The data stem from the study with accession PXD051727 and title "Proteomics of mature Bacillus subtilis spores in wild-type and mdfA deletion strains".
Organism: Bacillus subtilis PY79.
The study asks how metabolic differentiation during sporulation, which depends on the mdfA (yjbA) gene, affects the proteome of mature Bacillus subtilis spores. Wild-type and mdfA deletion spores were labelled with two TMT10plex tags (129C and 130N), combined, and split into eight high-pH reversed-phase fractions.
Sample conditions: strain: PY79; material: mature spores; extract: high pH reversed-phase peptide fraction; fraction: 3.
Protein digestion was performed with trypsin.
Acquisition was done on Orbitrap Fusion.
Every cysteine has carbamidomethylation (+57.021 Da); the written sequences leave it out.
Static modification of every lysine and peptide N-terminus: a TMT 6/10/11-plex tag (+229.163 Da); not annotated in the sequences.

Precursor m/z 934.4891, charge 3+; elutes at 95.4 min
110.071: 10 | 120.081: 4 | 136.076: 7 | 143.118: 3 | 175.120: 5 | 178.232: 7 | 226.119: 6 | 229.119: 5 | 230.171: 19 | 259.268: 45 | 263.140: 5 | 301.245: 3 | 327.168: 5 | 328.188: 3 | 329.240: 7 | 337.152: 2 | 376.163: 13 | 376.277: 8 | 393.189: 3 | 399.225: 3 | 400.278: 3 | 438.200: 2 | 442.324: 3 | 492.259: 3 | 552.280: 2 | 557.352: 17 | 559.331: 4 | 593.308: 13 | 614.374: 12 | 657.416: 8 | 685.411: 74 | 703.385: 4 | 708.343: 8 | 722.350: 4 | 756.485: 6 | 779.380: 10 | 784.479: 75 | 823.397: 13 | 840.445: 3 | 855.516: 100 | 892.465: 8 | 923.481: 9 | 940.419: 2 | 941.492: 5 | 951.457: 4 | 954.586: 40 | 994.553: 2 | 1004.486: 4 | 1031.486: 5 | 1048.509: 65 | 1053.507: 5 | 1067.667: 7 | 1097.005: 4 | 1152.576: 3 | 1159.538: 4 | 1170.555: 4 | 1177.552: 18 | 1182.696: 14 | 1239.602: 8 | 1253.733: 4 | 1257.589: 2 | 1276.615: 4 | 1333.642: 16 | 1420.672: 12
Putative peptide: VLDGAVAVLDAQSGVEPQTETVW(diox)R (90%)
Molecular formula: C119[13C]4H198N31[15N]O42 | Monoisotopic mass: 2800.4446 Da | Share of listed intensity explained: 76% | Backbone bonds with an ion: 23 of 23 | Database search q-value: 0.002 | Organism: Bacillus subtilis | Residues whose order the peaks leave open: none
Marked peaks: y1 175.12, int PQ 226.12, int LD 229.12, cleaved tag 230.17, a1 301.25, int PQT 327.17, int VLD 328.19, b1 329.24, y2-NH3 376.16, y2 393.19, int AVLD 399.23, b2 442.32, y3 492.26, b3 557.35, y4 593.31, b4 614.37, a5 657.42, b5 685.41, y5 722.35, a6 756.49, b6 784.48, y6 823.40, b7 855.52, y7 951.46, b8 954.59, y8-NH3 1031.49, y8 1048.51, b9 1067.67, y9-H2O 1159.54, y9 1177.55, b10 1182.70, b11 1253.73, y10 1276.62, y11 1333.64, y12 1420.67